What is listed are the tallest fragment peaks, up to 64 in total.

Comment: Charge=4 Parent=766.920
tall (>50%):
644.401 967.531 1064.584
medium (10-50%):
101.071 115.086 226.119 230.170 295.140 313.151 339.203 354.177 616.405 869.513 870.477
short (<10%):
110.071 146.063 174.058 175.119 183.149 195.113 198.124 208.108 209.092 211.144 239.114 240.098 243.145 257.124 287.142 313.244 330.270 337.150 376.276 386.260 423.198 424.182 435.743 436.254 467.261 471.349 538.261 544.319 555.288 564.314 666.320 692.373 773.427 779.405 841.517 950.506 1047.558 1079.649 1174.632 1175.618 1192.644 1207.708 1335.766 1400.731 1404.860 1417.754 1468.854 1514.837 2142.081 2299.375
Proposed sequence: (+42.01)-MLK(+229.16)PQPLQQPSQPQQPPPTQQAVAR
Reliability: 99%
Calculated mass: 3063.6491 Da
Explained intensity: 86%
Bond coverage: 15 of 24
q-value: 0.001
Protein: Ataxin-2-like protein (ATXN2L, Q8WWM7)
Position in protein: 1-25
Species: Homo sapiens
Measured neutral mass: 3063.651 Da
Ion assignments: immonium Q at 101.071, a_1 at 146.063, b_1 at 174.058, y_1 at 175.119, internal PL-CO at 183.149, internal PP at 195.113, internal PQ-CO at 198.124, internal PL at 211.144, internal PQ at 226.119, whole tag at 230.170, internal QQ at 257.124, b_2 at 287.142, internal QPS-H2O at 295.140, internal QPS at 313.151, internal QPL at 339.203, internal QQP at 354.177, y_8 2+ at 435.743, internal PQPL at 436.254, internal QPLQ at 467.261, internal LK(+229.16) at 471.349, internal PSQPQ at 538.261, y_5 at 544.319, internal PQPLQ at 564.314, a_3 at 616.405, b_3 at 644.401, internal PSQPQQ at 666.320, internal PQPLQQ at 692.373, y_7 at 773.427, a_5 at 841.517, b_5 at 869.513, y_8 at 870.477, y_9-NH3 at 950.506, y_9 at 967.531, y_10-NH3 at 1047.558, y_10 at 1064.584, b_7 at 1079.649, y_11-H2O at 1174.632, y_11-NH3 at 1175.618, y_11 at 1192.644, b_8 at 1207.708, b_9 at 1335.766, y_13-NH3 at 1400.731, y_13 at 1417.754

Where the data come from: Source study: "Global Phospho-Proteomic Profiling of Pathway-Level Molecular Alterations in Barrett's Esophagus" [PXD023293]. Source species: Homo sapiens. The sample: material: esophageal biopsy; multiplexed: Barrett's esophagus, paired adjacent normal and non-Barrett's control biopsies. Digested with trypsin. MS/MS acquired on Q Exactive HF-X. Note that fragments of known charge are reported as if singly charged.